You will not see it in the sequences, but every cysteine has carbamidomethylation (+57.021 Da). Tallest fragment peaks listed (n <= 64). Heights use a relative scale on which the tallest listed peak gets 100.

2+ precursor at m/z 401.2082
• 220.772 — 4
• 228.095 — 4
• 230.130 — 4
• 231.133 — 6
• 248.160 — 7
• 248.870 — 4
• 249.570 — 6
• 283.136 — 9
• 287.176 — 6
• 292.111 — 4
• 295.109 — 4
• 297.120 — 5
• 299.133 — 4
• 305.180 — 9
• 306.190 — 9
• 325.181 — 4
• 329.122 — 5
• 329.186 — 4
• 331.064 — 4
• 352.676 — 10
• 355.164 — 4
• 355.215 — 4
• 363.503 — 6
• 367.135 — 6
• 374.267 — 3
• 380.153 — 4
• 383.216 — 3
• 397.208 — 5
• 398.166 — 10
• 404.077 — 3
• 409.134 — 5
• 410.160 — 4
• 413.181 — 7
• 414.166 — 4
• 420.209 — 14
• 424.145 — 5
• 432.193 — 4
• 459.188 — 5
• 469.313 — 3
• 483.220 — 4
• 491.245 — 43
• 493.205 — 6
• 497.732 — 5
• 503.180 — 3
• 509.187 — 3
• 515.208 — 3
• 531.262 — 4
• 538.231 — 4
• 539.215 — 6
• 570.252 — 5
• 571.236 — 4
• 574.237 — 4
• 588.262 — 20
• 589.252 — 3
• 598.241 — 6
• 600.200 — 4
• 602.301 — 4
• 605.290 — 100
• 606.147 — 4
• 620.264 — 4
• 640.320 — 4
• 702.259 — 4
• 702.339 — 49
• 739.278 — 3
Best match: VPNADGTK
Chance of being right: 99%
Molecular formula: C33H56N10O13; Intensity explained: 52%; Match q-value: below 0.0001; Source protein: Acetylornithine deacetylase (CCNA_03746, A0A0H3CFT4); Organism: Caulobacter vibrioides
Peak annotations:
• 220.772 — 4 <unknown>
• 228.095 — 4 <unknown>
• 230.130 — 4 <unknown>
• 231.133 — 6 <y2-NH3>
• 248.160 — 7 <y2>
• 248.870 — 4 <unknown>
• 249.570 — 6 <unknown>
• 283.136 — 9 <unknown>
• 287.176 — 6 <y3-H2O>
• 292.111 — 4 <unknown>
• 295.109 — 4 <unknown>
• 297.120 — 5 <unknown>
• 299.133 — 4 <unknown>
• 305.180 — 9 <y3>
• 306.190 — 9 <unknown>
• 325.181 — 4 <unknown>
• 329.122 — 5 <unknown>
• 329.186 — 4 <unknown>
• 331.064 — 4 <unknown>
• 352.676 — 10 <unknown>
• 355.164 — 4 <unknown>
• 355.215 — 4 <unknown>
• 363.503 — 6 <unknown>
• 367.135 — 6 <unknown>
• 374.267 — 3 <unknown>
• 380.153 — 4 <unknown>
• 383.216 — 3 <unknown>
• 397.208 — 5 <unknown>
• 398.166 — 10 <internal PNAD>
• 404.077 — 3 <unknown>
• 409.134 — 5 <unknown>
• 410.160 — 4 <unknown>
• 413.181 — 7 <unknown>
• 414.166 — 4 <unknown>
• 420.209 — 14 <y4>
• 424.145 — 5 <unknown>
• 432.193 — 4 <unknown>
• 459.188 — 5 <unknown>
• 469.313 — 3 <unknown>
• 483.220 — 4 <unknown>
• 491.245 — 43 <y5>
• 493.205 — 6 <unknown>
• 497.732 — 5 <unknown>
• 503.180 — 3 <unknown>
• 509.187 — 3 <unknown>
• 515.208 — 3 <unknown>
• 531.262 — 4 <unknown>
• 538.231 — 4 <unknown>
• 539.215 — 6 <unknown>
• 570.252 — 5 <unknown>
• 571.236 — 4 <unknown>
• 574.237 — 4 <unknown>
• 588.262 — 20 <y6-NH3>
• 589.252 — 3 <unknown>
• 598.241 — 6 <unknown>
• 600.200 — 4 <unknown>
• 602.301 — 4 <unknown>
• 605.290 — 100 <y6>
• 606.147 — 4 <unknown>
• 620.264 — 4 <unknown>
• 640.320 — 4 <unknown>
• 702.259 — 4 <unknown>
• 702.339 — 49 <y7>
• 739.278 — 3 <unknown>

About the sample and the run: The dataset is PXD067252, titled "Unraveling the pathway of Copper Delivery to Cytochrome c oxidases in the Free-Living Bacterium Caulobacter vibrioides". The sample originates from Caulobacter vibrioides NA1000. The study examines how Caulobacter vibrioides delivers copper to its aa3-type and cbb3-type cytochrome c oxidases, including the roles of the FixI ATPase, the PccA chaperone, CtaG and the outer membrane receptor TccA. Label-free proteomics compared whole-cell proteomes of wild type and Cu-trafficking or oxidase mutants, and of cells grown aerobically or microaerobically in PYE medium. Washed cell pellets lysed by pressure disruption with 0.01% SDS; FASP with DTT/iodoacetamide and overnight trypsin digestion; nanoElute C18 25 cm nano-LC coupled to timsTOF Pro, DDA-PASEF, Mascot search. Conditions of this sample: strain: NA1000; material: whole cells. Protease: trypsin. The instrument used was timsTOF Pro.